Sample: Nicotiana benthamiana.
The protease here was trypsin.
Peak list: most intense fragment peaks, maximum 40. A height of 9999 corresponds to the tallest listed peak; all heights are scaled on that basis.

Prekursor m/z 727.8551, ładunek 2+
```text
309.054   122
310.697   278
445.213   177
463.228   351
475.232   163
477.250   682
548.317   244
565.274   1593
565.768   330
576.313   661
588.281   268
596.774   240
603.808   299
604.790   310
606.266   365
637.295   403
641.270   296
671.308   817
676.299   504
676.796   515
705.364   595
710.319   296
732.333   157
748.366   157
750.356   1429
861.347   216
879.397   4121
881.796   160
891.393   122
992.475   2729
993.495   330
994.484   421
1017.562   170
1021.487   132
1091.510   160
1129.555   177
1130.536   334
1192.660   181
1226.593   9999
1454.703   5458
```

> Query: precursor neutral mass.
1453.696 Da; that is (m/z − 1.00728) times 2.

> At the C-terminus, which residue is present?
Arginine, symbol R.

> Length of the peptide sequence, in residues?
13 residues long.

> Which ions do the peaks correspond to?
1226.59: y11; 1454.70: precursor; 879.40: y8; 992.48: y9; 565.27: y10²⁺; 750.36: y7; 671.31: y12²⁺; 477.25: internal PHIE; 576.31: b5; 705.36: b6; 463.23: b4; 604.79: y11-H2O²⁺; 548.32: a5; 445.21: b4-H2O; 1129.56: y10; 1091.51: b9-H2O; 732.33: y7-H2O

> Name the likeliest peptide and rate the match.
LDPHIEEQFGGGR
Certainty: 99%

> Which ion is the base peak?
The peak at m/z 1226.593 belongs to y11, i.e. the last 11 residues (PHIEEQFGGGR), charge 1+.

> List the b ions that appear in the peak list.
b4, b5 and b6.

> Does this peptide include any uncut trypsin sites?
It has none.